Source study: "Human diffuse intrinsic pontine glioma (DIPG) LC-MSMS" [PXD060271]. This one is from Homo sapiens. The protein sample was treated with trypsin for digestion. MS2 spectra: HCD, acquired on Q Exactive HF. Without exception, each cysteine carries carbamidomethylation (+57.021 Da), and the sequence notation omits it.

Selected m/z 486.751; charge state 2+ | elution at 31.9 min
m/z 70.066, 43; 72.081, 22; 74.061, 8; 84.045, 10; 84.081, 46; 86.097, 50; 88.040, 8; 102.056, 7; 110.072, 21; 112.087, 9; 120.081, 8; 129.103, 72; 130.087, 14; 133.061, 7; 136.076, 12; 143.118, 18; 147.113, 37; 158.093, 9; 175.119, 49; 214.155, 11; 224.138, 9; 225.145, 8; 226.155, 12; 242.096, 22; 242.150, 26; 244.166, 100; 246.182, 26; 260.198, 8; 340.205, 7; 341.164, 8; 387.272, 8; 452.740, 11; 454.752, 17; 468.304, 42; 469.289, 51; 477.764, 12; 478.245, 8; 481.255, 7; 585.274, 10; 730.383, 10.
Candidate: SGGHLM(+15.99)NLK, 0.90
Calculated monoisotopic mass: 971.4859 Da | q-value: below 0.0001 | Neutral mass: 971.487 Da | Residues whose order the peaks leave open: S1-N7
Explained peaks:
| m/z | ion |
|---|---|
| 84.081 | immonium K-NH3 |
| 86.097 | immonium L/I |
| 110.072 | immonium H |
| 129.103 | y1-H2O |
| 130.087 | y1-NH3 |
| 147.113 | y1 |
| 260.198 | y2 |
| 454.752 | p-CH4SO 2+ |
| 478.245 | p-NH3 2+ |